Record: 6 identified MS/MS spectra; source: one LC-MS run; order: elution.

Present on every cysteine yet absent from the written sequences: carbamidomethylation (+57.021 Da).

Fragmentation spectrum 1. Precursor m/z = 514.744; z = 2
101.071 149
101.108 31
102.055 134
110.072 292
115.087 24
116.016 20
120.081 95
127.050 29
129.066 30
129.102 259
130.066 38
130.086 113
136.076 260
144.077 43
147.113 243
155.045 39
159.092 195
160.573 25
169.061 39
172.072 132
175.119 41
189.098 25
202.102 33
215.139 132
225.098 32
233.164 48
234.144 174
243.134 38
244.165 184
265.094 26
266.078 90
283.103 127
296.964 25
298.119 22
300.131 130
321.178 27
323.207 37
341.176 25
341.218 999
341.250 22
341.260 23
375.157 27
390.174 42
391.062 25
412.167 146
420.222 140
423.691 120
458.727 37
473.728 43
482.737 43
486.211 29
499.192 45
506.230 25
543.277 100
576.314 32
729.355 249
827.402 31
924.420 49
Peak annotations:
mz,ion
147.113,y1 +K
244.165,y2 +P
341.218,y3 +P
543.277,y5 +SD
729.355,y6 +W
172.072,b2 +NG
300.131,b3 +Q
486.211,b4 +W
129.102,y1-H2O
130.086,y1-NH3
323.207,y3-H2O
155.045,b2-NH3
283.103,b3-NH3
144.077,a2
506.230,p-NH3++
101.071,imm. Q
101.108,imm. K
159.092,imm. W
Interpretation: NGQWSDPPK
Confidence in the match: high
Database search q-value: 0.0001

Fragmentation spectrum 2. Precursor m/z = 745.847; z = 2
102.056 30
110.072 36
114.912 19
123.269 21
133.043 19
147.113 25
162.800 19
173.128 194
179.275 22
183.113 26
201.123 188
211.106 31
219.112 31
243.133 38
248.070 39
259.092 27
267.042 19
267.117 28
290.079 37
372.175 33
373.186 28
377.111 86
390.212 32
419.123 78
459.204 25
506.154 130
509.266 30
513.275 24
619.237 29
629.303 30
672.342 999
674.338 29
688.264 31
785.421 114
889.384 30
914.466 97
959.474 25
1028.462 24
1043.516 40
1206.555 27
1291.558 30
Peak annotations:
mz,ion
390.212,y3 +QSR
672.342,y6 +PGQ
785.421,y7 +I
914.466,y8 +E
1043.516,y9 +E
201.123,b2 +SI
373.186,y3-NH3
183.113,b2-H2O
688.264,b6-H2O
173.128,a2
243.133,internal EI
248.070,internal SC
259.092,internal EE
290.079,internal CE
372.175,internal EEI
377.111,internal SCE
419.123,internal CEE
506.154,internal SCEE
102.056,imm. E
133.043,imm. C(cam)
Interpretation: SISCEEIPGQQSR
Confidence in the match: high
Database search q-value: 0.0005

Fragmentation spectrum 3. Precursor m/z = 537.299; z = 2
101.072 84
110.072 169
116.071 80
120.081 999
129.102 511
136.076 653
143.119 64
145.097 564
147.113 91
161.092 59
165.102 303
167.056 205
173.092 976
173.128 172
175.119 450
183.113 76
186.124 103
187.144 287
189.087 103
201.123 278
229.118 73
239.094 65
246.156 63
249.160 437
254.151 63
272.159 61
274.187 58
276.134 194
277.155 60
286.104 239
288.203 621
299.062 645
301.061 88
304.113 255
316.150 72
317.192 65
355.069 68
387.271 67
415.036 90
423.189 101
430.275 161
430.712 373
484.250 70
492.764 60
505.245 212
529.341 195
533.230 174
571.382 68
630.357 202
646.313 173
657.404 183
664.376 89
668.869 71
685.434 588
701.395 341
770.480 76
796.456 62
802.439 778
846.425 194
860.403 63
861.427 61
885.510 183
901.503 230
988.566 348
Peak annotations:
mz,ion
175.119,y1 +R
246.156,y2 +A
317.192,y3 +A
430.275,y4 +L
529.341,y5 +V
657.404,y6 +Q
770.480,y7 +L
885.510,y8 +D
189.087,b2 +ST
304.113,b3 +D
286.104,b3-H2O
161.092,a2
101.072,imm. Q
Interpretation: STDLQVLAAR
Confidence in the match: fairly high
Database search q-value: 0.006
Looks chimeric with: TAVTANLDIR [z=2] - b2 173.092, b3 272.159, y2 288.203, y5 630.357, y6 701.395, y7 802.439, y8 901.503

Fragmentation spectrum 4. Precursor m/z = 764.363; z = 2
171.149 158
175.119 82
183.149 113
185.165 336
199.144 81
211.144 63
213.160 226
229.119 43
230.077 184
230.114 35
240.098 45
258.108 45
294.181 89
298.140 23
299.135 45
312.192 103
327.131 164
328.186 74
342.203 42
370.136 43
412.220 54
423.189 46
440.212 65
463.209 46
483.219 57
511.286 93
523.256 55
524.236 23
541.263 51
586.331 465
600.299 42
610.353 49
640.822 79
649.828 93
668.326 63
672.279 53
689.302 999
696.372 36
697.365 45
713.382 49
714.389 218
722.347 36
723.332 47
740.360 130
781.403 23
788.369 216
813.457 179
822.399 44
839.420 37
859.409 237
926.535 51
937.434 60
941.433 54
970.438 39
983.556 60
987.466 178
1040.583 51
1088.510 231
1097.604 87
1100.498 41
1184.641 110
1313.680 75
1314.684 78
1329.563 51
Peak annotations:
mz,ion
175.119,y1 +R
463.209,y3 +CQ
689.302,y5 +PE
788.369,y6 +V
859.409,y7 +A
987.466,y8 +Q
1088.510,y9 +T
649.828,y11++ +PL
230.077,b2 +DN
327.131,b3 +P
440.212,b4 +L
541.263,b5 +T
740.360,b7 +QA
839.420,b8 +V
672.279,y5-NH3
970.438,y8-NH3
640.822,y11-H2O++
423.189,b4-NH3
523.256,b5-H2O
524.236,b5-NH3
722.347,b7-H2O
723.332,b7-NH3
822.399,b8-NH3
299.135,a3
412.220,a4
183.149,internal PL-CO
211.144,internal PL
230.114,internal TQ
294.181,internal PLT-H2O
312.192,internal PLT
511.286,internal PLTQA
610.353,internal PLTQAV
Interpretation: DNPLTQAVPECQR
Confidence in the match: high
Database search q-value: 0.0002

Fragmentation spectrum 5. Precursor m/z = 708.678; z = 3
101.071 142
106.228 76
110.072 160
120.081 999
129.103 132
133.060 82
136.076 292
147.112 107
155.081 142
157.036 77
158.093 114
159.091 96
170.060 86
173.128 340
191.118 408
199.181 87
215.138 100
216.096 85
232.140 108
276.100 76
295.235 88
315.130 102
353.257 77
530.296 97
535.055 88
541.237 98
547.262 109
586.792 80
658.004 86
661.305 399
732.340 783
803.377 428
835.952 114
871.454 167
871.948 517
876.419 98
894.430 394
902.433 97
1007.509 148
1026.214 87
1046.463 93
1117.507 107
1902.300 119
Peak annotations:
mz,ion
232.140,y2 +GR
547.262,y4 +EW
661.305,y5 +N
732.340,y6 +A
803.377,y7 +A
1046.463,y9 +DQ
1117.507,y10 +A
894.430,b9
1007.509,b10 +L
158.093,y1-NH3
876.419,b9-H2O
199.181,a2
315.130,internal ADQ
101.071,imm. Q
110.072,imm. H
159.091,imm. W
Interpretation: LLGHGAEDTLADQAANEWGR
Confidence in the match: fairly high
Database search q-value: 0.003

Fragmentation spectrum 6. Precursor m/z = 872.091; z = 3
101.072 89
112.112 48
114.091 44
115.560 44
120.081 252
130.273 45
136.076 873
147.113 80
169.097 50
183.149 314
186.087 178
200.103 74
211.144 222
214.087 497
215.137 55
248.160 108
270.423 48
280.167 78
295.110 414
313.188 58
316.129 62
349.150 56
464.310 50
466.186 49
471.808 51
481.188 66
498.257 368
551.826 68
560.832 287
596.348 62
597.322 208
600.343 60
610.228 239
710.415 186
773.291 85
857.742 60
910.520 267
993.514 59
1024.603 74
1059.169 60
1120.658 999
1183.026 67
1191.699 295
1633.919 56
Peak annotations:
mz,ion
147.113,y1 +K
248.160,y2 +T
498.257,y4 +SY
597.322,y5 +V
710.415,y6 +L
910.520,y8 +SL
1120.658,y10 +PL
560.832,y10++
1191.699,y11 +A
596.348,y11++
295.110,b2 +FM[+15.9949]
481.188,b3 +W
610.228,b4 +E
773.291,b5 +Y
551.826,y10-H2O++
169.097,internal AP
183.149,internal PL-CO
186.087,internal GQ
200.103,internal QA
211.144,internal PL
316.129,internal WE
349.150,internal YGQ
101.072,imm. Q
120.081,imm. F
136.076,imm. Y
Interpretation: FM[+15.9949]WEYSTNYGQAPLSLLVSYTK
Confidence in the match: high
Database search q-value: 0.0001

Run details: organism=Macaca mulatta. Sample conditions: material: cerebrospinal fluid. Enzymatic digestion was performed using trypsin. Instrument: Q Exactive; fragmentation: HCD.